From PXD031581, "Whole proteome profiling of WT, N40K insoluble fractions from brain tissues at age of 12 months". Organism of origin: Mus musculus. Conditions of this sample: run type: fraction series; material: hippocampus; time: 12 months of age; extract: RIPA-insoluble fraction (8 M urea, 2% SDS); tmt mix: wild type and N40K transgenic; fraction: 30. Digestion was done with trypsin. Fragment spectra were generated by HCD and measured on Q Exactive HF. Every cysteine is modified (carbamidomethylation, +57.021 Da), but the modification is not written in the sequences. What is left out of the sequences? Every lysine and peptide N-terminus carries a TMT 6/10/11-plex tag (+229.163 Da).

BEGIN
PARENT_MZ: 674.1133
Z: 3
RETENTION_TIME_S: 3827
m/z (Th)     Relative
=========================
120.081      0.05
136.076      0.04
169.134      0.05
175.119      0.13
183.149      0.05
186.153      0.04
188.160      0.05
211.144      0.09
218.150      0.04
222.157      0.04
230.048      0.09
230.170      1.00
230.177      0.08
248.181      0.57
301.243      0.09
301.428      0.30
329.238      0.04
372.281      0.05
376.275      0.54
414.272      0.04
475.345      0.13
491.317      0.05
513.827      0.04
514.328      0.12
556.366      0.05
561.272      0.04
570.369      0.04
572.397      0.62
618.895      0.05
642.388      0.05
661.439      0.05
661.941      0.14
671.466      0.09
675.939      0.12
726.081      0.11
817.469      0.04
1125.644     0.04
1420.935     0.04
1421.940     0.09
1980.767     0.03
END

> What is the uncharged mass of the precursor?
M = (m/z − 1.00728) × 3 = 2019.318 Da.

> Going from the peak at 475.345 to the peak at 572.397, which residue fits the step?
The residue matching the gap of 97.052 is proline (P), residue mass 97.053.

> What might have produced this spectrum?
1. RKGPELPLVPVK [secure]

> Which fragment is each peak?
| m/z | ion |
|---|---|
| 230.17 | intact tag |
| 376.28 | y1 |
| 475.35 | y2 |
| 513.83 | b5^2 |
| 570.37 | b6^2 |
| 572.40 | y3 |
| 618.90 | b7^2 |
| 671.47 | y4 |

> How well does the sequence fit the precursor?
Error +0.2 ppm vs. calculated m/z 674.1132.

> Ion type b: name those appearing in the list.
b5, b6 and b7.

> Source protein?
U5 small nuclear ribonucleoprotein 40 kDa protein (Snrnp40, Q6PE01), residues 7 to 18.